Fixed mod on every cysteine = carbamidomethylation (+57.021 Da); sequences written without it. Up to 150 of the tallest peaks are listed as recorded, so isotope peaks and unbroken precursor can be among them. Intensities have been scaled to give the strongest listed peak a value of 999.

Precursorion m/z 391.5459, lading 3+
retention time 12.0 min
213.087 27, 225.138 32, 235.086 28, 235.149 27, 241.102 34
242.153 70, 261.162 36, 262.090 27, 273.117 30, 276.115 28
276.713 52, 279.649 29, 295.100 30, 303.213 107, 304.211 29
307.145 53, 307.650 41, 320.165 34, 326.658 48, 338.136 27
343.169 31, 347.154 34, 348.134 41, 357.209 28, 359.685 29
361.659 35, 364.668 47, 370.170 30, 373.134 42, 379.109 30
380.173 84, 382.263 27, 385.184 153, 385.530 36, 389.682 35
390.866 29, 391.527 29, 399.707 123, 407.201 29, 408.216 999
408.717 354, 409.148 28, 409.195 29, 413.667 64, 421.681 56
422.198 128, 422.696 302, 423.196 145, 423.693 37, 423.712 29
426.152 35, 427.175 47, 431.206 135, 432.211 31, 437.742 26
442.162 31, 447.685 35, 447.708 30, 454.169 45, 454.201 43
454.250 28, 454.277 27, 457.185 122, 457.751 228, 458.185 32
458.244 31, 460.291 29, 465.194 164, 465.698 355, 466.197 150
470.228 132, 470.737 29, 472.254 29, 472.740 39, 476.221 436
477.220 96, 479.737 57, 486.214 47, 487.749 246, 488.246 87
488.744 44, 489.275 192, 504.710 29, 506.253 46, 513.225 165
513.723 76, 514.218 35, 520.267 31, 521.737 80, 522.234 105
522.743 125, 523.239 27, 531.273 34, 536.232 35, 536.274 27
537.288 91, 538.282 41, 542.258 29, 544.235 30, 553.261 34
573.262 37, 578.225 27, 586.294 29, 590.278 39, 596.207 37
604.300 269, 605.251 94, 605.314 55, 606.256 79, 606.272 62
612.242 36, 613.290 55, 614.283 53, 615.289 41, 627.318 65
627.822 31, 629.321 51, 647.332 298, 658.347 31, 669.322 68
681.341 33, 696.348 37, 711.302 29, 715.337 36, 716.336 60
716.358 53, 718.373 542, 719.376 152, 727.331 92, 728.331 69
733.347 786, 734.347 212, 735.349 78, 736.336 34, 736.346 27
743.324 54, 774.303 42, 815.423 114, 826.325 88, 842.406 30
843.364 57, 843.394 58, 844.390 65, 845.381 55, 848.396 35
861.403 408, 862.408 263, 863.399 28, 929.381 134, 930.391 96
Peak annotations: y6 733.347, y7 861.403, y7-17^2 422.696, y5 604.300, y7 iso1 862.408, y8^2 487.749, y6 iso1 734.347, y4 489.275, y7-17^2 iso1 423.196, y7^2 431.206, y7-18^2 422.198, y2 303.213, y9^2 537.288, y6 iso2 735.349, y7-17 844.390, y7-18 843.394, internal-QED 373.134, y6-18 715.337, internal-GER 343.169, y4-17 472.254, y5-18 586.294, y6 iso3 736.346
Leading candidate: VVIQEDGERK (99%)
Modified residues: none
Elemental formula: C49H85N15O18
Bonds covered: 7 of 9
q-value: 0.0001
Precursor neutral mass: 1171.616 Da

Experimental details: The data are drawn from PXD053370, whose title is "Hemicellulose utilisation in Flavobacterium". Material from Flavobacterium sp. F52 was analysed. The sample: material: whole cells; medium: minimal A medium with glucose. Proteins were cut into peptides with trypsin. Instrument = Orbitrap Fusion.